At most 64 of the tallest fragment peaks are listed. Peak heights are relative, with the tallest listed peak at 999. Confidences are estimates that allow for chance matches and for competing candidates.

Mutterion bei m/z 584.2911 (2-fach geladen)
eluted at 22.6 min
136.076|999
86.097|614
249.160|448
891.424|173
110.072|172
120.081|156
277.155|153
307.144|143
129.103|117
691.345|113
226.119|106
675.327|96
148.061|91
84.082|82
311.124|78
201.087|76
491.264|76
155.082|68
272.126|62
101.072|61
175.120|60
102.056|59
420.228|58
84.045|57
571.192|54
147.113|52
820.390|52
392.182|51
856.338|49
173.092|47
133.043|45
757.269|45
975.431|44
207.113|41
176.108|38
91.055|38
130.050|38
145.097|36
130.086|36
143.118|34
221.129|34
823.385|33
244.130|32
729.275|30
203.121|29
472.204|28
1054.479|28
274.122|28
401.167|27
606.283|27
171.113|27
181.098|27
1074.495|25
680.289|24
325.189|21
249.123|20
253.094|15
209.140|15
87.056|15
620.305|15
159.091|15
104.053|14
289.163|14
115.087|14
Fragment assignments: 147.113 y1 +K; 307.144 y2 +C(cam); 420.228 y3 +L; 491.264 y4 +A; 620.305 y5 +E; 691.345 y6 +A; 820.390 y7 +E; 891.424 y8 +A; 1054.479 y9 +Y; 277.155 b2 +LY; 129.103 y1-H2O; 130.086 y1-NH3; 249.160 a2; 173.092 int AE-CO; 201.087 int AE; 272.126 int AEA; 274.122 int LC(cam); 401.167 int AEAE; 84.045 imm(E-H2O); 84.082 imm(K-NH3); 86.097 imm(L/I); 102.056 imm(E); 133.043 imm(C(cam)); 136.076 imm(Y)
Proposed sequence: LYAEAEALC(cam)K, 99%
Modified residues: carbamidomethylation on C9
Molecular formula: C51H82N12O17S
Calculated mass: 1166.5642 Da
Error: +3.0 ppm
Cleavages seen: 9 of 9
Protein match: BRO1 domain-containing protein BROX (Brox, Q8K2Q7)
Protein positions: 280-289
Observed mass: 1166.568 Da
Residues whose order the peaks leave open: none

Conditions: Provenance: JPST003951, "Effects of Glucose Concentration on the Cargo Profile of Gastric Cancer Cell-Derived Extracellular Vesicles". Sample: Mus musculus. EVs isolated from conditioned media of GAN-KP cells; proteins analysed by LC-MS/MS on a Q Exactive and searched against SwissProt Mus musculus. Sample details: strain: GAN-KP gastric cancer cells; material: extracellular vesicles from conditioned medium. Peptides were generated by digestion with trypsin. The instrument in this experiment was Q Exactive.